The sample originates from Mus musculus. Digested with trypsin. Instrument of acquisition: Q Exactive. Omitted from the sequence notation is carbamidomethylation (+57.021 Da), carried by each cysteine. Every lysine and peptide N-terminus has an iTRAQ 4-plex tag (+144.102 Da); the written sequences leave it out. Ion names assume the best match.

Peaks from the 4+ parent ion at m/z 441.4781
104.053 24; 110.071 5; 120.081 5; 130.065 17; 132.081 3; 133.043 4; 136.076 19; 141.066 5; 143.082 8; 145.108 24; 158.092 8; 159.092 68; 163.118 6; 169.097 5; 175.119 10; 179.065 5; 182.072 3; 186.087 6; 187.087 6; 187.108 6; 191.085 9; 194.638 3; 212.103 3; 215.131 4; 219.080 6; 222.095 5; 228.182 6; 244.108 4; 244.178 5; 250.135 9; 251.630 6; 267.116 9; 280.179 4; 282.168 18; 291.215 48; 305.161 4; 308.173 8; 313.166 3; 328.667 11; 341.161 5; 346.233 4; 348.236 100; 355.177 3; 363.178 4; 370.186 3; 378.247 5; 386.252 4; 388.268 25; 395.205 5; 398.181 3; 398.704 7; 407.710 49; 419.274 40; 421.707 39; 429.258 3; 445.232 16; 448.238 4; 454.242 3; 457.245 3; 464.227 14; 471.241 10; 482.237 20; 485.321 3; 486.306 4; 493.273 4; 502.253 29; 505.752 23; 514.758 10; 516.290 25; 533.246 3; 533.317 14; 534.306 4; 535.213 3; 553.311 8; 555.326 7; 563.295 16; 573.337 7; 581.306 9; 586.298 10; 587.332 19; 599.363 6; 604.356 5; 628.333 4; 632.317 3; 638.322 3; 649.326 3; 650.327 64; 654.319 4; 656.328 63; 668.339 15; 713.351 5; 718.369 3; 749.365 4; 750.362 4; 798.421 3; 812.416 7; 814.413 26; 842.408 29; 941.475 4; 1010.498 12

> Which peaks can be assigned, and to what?
291.215 is y1 +K | 348.236 is y2 +G | 419.274 is y3 +A | 533.317 is y4 +N | 604.356 is y5 +A | 282.168 is b1 +H | 445.232 is b2 +Y | 502.253 is b3 +G | 251.630 is b3(2+) | 656.328 is b5 +PG | 328.667 is b5(2+) | 842.408 is b6 +W | 421.707 is b6(2+) | 941.475 is b7 +V | 471.241 is b7(2+) | 514.758 is b8(2+) +S | 516.290 is y4-NH3 | 587.332 is y5-NH3 | 718.369 is y6-NH3 | 638.322 is b5-H2O | 1010.498 is b8-H2O | 505.752 is b8-H2O(2+) | 628.333 is a5 | 814.413 is a6 | 158.092 is int(AN-CO) | 169.097 is int(VS-H2O) | 186.087 is int(AN) | 187.108 is int(VS) | 191.085 is int(SM-CO) | 212.103 is int(GPG) | 219.080 is int(SM) | 244.108 is int(GW) | 341.161 is int(PGW) | 398.181 is int(GPGW) | 104.053 is immonium M | 110.071 is immonium H | 136.076 is immonium Y | 159.092 is immonium W | 145.108 is tag ion

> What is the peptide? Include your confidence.
1. HYGPGWVSMANAGK: 99%

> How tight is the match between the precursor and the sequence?
The calculated m/z is 441.4789, so the error is -1.8 ppm.

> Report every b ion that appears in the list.
b1, b2, b3, b5, b6, b7 and b8.